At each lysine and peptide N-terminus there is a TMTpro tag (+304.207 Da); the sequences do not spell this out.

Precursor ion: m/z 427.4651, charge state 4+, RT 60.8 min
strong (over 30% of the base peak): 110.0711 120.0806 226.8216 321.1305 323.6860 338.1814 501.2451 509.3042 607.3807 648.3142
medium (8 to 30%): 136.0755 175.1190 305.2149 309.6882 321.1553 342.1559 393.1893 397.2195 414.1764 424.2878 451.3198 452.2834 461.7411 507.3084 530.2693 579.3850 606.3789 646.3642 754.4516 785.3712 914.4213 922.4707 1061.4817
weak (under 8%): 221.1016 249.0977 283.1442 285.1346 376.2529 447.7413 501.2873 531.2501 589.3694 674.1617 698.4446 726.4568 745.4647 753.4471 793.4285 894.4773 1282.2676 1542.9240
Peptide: FGHFEHFYYR
Estimated confidence: 99%
Other possibilities: -
Mods: only the fixed ones
Formula: C78[13C]7H108N18[15N]2O18
Calculated monoisotopic mass: 1705.8326 Da
Bonds covered: 9 of 9
Precursor neutral mass: 1705.831 Da
Peaks accounted for: 175.1190 [y(1)]; 338.1814 [y(2)]; 501.2451 [y(3)]; 648.3142 [y(4)]; 785.3712 [y(5)]; 393.1893 [y(5)(2+)]; 914.4213 [y(6)]; 1061.4817 [y(7)]; 531.2501 [y(7)(2+)]; 452.2834 [b(1)]; 509.3042 [b(2)]; 646.3642 [b(3)]; 323.6860 [b(3)(2+)]; 793.4285 [b(4)]; 397.2195 [b(4)(2+)]; 922.4707 [b(5)]; 461.7411 [b(5)(2+)]; 530.2693 [b(6)(2+)]; 321.1553 [y(2)-NH3]; 424.2878 [a(1)]; 894.4773 [a(5)]; 285.1346 [internal HF]; 342.1559 [internal GHF]; 414.1764 [internal HFE]; 110.0711 [H immonium]; 120.0806 [F immonium]; 136.0755 [Y immonium]; 305.2149 [cleaved tag]

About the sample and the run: Proteolytic enzyme: trypsin. Instrument used: Orbitrap Fusion Lumos.